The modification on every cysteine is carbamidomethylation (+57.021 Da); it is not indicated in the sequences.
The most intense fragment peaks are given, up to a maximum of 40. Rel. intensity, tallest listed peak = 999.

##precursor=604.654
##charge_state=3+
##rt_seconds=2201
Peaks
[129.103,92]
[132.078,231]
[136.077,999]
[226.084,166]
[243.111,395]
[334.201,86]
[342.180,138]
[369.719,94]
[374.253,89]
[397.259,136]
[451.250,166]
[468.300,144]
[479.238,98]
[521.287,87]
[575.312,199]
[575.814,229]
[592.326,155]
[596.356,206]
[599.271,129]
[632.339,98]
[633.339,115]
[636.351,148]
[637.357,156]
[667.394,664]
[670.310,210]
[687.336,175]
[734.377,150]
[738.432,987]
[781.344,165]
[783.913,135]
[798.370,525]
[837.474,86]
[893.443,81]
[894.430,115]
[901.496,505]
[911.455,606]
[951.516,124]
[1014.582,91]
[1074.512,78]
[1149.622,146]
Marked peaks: 397.259: y3 +HLK, 468.300: y4 +A, 596.356: y5 +Q, 667.394: y6 +A, 334.201: y6++, 738.432: y7 +A, 369.719: y7++, 901.496: y8 +Y, 451.250: y8++, 1014.582: y9 +L, 599.271: b5, 670.310: b6 +A, 798.370: b7 +Q, 911.455: b8 +L, 1074.512: b9 +Y, 129.103: y1-H2O, 781.344: b7-NH3, 893.443: b8-H2O, 894.430: b8-NH3, 342.180: int(AAQA), 136.077: imm(Y)
Ranking:
1. [-17.0265]-QETKEAQLYAAQAHLK (0.99)
Modified residues: cyclisation to pyroglutamate on the N-terminus
Bonds covered: 9 of 15
Order not fixed by the main ion series: Q1-E5, H14-K16

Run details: The specimen is from Homo sapiens. Peptides were produced with trypsin as the protease. The fragmentation method was HCD.